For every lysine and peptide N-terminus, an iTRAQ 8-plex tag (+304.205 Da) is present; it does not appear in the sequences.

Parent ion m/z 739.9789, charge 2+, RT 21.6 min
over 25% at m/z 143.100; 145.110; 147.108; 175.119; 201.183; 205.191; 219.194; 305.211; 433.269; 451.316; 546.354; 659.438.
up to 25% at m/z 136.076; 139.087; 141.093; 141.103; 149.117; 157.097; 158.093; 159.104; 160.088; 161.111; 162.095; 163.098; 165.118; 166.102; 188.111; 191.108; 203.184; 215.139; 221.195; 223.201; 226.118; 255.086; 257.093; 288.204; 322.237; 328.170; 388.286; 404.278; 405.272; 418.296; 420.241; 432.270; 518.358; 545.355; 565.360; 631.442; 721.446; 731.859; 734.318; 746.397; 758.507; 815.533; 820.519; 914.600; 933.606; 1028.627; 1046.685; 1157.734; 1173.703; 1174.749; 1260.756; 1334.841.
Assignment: QLIVGVNK 99%
PTMs: only the fixed ones
Formula: C53[13C]14H119N17[15N]2O17
Monoisotopic mass: 1477.9442 Da
Error: -0.6 ppm
Share of listed intensity explained: 33%
Bond coverage: 7 of 7
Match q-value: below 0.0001
Observed mass: 1477.943 Da
What each peak is:
ion	m/z
tag ion	305.211
a1	405.272
b1	433.269
y1	451.316
a2	518.358
b2	546.354
y2	565.360
a3	631.442
b3	659.438
y4	721.446
b4	758.507
b5	815.533
y5	820.519
b6	914.600
y6	933.606
b7	1028.627
y7	1046.685

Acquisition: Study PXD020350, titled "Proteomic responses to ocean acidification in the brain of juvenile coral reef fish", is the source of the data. Organism of origin: Acanthochromis polyacanthus. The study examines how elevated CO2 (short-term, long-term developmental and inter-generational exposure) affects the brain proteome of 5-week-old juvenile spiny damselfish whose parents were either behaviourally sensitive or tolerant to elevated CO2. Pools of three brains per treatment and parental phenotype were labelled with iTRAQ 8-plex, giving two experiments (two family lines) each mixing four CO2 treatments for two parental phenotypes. Conditions of this sample: material: whole brain; time: juvenile, 5 weeks old; extract: protein, tryptic peptides, SCX fractionated; mixed channels: control and elevated CO2 (short-term, long-term, inter-generational) for sensitive and tolerant parental phenotypes. Cleaved with trypsin. Measurements were performed with Q Exactive HF as the instrument.